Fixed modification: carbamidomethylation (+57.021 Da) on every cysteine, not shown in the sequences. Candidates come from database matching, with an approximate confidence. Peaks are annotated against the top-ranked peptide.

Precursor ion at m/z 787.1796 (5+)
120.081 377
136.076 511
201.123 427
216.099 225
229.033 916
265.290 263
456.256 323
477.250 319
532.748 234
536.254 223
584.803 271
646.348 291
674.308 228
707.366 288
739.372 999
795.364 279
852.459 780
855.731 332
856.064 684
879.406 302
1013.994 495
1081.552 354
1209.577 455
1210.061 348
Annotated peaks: [(646.348, "y6"), (707.366, "y12++"), (1013.994, "y17++"), (1209.577, "y20++"), (855.731, "y21+++"), (879.406, "y22+++"), (456.256, "b4"), (739.372, "b7"), (852.459, "b8"), (477.250, "b9++"), (1081.552, "b10"), (584.803, "b11++"), (201.123, "a2"), (216.099, "int(QS)"), (120.081, "F immonium"), (136.076, "Y immonium"), (856.064, "y21+++ M+1")]
Proposed peptides: {"DLARPGEITQSQAFDFEFTHVEKPYESYTGQNVK": "90%"}
Modified residues: none
Theoretical neutral mass: 3930.8701 Da
Mass error: -2.1 ppm
Matched intensity: 75%
Backbone bonds with an ion: 12 of 33
Protein: Vacuolar protein sorting-associated protein 26B (VPS26B, Q4G0F5)
Residues: 92-125
Taxon: Homo sapiens

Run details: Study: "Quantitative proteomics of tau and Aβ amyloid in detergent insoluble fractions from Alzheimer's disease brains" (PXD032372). The sample was obtained from Homo sapiens. Recorded for this sample: material: frontal cortex; clinical group: Alzheimer's disease. The enzyme used for digestion was trypsin. Recorded with HCD fragmentation (instrument: Orbitrap Eclipse).